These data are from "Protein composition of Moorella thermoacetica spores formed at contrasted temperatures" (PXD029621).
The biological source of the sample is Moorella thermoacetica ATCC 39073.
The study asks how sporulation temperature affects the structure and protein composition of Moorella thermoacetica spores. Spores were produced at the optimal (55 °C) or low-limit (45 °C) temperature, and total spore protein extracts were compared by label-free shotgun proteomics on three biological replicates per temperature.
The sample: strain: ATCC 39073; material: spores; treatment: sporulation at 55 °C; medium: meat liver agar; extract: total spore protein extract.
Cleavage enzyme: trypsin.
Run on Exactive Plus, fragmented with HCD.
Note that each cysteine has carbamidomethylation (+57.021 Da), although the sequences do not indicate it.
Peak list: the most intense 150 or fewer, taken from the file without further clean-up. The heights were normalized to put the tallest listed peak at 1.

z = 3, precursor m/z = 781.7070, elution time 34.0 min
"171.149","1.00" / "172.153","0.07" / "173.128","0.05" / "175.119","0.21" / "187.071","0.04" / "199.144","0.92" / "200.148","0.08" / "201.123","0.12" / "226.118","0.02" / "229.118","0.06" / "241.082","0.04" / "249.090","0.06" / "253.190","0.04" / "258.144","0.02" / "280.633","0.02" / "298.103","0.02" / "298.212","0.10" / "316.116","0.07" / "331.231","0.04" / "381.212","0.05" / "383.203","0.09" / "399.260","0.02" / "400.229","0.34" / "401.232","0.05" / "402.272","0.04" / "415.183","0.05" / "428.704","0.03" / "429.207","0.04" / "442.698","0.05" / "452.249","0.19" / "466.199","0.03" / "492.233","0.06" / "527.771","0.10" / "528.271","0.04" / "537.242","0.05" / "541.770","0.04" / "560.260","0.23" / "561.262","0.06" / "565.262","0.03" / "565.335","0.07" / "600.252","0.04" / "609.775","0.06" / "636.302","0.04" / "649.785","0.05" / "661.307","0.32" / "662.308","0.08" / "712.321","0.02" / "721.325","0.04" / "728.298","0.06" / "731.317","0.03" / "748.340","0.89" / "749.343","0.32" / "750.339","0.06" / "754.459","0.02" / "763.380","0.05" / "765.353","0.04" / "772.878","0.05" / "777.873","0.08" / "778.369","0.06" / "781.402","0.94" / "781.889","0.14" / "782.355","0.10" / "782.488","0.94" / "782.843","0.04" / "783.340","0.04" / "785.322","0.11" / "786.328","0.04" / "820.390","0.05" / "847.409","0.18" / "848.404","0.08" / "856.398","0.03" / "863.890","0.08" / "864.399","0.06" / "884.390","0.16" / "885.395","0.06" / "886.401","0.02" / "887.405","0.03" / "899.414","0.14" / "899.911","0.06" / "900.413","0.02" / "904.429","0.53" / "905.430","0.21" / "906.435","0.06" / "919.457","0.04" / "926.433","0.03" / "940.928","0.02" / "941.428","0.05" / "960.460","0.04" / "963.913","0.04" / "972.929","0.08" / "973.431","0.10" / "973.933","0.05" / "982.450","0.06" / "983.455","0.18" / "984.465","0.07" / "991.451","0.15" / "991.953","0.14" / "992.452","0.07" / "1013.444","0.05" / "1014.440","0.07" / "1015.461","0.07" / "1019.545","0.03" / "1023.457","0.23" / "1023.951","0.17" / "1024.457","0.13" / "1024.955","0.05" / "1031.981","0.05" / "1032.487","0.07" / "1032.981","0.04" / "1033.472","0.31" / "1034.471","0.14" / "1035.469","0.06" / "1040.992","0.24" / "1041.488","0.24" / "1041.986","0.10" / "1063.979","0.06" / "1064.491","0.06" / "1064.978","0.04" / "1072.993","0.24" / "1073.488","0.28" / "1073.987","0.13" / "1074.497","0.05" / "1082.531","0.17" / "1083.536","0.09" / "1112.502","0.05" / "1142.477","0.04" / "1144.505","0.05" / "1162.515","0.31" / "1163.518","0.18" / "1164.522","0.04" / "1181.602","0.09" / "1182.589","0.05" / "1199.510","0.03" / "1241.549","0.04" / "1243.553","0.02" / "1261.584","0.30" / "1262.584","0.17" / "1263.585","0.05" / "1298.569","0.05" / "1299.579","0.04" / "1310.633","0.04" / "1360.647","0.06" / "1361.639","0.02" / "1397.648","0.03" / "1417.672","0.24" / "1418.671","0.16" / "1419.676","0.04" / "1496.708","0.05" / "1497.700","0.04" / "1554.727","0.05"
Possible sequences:
#1 VVVTM[+15.9949]AGDHGVVEEGVSTCPQR [very high]
Molecular formula: C96H159N29O35S2
Monoisotopic mass: 2342.0995 Da
Precursor error: -0.1 ppm
Share of listed intensity explained: 72%
Bond coverage: 18 of 21
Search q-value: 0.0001
Source protein: Nicotinate-nucleotide--dimethylbenzimidazole phosphoribosyltransferase (cobT, Q2RHR6)
Position in protein: 63-84
Organism: Moorella thermoacetica
Precursor neutral mass: 2342.099 Da
Assignments: 171.149 a2+ | 172.153 a2+ isotope | 173.128 internal VT-CO | 175.119 y1+ | 187.071 internal EG | 199.144 b2+ | 200.148 b2+ isotope | 201.123 internal VT | 226.118 internal PQ | 229.118 internal VE | 249.090 internal TM[+15.9949] | 280.633 y4++ | 298.103 internal EEG-H2O | 298.212 b3+ | 316.116 internal EEG | 383.203 y3-NH3+ | 399.260 b4+ | 400.229 y3+ | 401.232 y3+ isotope | 415.183 internal VEEG | 492.233 b10++ | 541.770 b11++ | 560.260 y4+ | 561.262 y4+ isotope | 661.307 y5+ | 662.308 y5+ isotope | 731.317 y6-NH3+ | 748.340 y6+ | 749.343 y6+ isotope | 777.873 y14++ | 778.369 y14++ isotope | 847.409 y7+ | 848.404 y7+ isotope | 863.890 y16++ | 887.405 y8-NH3+ | 899.414 y17++ | 899.911 y17++ isotope | 900.413 y17++ 2nd isotope | 904.429 y8+ | 905.430 y8+ isotope | 906.435 y8+ 2nd isotope | 919.457 b10-CH4SO+ | 926.433 b9+ | 940.928 y18-CH4SO++ | 941.428 y18-CH4SO++ isotope | 972.929 y18++ | 973.431 y18++ isotope | 973.933 y18++ 2nd isotope | 983.455 b10+ | 984.465 b10+ isotope | 991.451 y19-CH4SO++ | 991.953 y19-CH4SO++ isotope | 992.452 y19-CH4SO++ 2nd isotope | 1014.440 y19-H2O++ | 1015.461 y9-H2O+ | 1023.457 y19++ | 1023.951 y19++ isotope | 1024.457 y19++ 2nd isotope | 1024.955 y19++ 3rd isotope | 1033.472 y9+ | 1034.471 y9+ isotope | 1035.469 y9+ 2nd isotope | 1040.992 y20-CH4SO++ | 1041.488 y20-CH4SO++ isotope | 1041.986 y20-CH4SO++ 2nd isotope | 1063.979 y20-H2O++ | 1072.993 y20++ | 1073.488 y20++ isotope | 1073.987 y20++ 2nd isotope | 1074.497 y20++ 3rd isotope | 1082.531 b11+ | 1083.536 b11+ isotope | 1144.505 y10-H2O+ | 1162.515 y10+ | 1163.518 y10+ isotope | 1164.522 y10+ 2nd isotope | 1181.602 b12+ | 1261.584 y11+ | 1262.584 y11+ isotope | 1263.585 y11+ 2nd isotope | 1310.633 b13+ | 1360.647 y12+ | 1361.639 y12+ isotope | 1417.672 y13+ | 1418.671 y13+ isotope | 1419.676 y13+ 2nd isotope | 1496.708 b15+ | 1497.700 b15+ isotope | 1554.727 y14+